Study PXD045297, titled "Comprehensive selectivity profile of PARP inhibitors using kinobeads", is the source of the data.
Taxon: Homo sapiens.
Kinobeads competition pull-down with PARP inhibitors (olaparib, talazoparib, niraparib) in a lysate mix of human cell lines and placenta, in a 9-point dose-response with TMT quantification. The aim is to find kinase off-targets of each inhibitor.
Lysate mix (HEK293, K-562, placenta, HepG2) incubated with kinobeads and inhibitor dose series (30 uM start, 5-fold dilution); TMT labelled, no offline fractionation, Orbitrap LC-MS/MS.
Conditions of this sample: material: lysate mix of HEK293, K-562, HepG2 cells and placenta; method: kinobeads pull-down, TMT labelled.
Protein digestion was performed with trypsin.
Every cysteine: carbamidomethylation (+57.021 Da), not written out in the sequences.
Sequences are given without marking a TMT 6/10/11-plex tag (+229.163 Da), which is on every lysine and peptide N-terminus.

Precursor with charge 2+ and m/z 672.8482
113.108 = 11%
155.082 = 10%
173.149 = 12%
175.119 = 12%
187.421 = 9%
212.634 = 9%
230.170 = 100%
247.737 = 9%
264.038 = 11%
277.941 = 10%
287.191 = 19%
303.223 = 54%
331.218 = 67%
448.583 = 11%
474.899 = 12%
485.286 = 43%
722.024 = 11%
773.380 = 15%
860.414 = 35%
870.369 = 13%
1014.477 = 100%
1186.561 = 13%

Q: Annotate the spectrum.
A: y1 = 175.119, b1 = 331.218, b3 = 485.286, b5 = 773.380, b6 = 860.414, b8 = 1014.477, a1 = 303.223, int. PG = 155.082, intact tag = 230.170

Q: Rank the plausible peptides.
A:
  TPGCQSPGVGR (99%)

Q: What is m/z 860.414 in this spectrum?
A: m/z 860.414 = b6; the first 6 residues (TPGCQS), charge 1+.

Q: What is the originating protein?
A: Axin-2 (AXIN2, Q9Y2T1), residues 449 to 459.

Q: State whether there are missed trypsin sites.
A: There are none.

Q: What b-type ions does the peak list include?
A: b1, b3, b5, b6 and b8.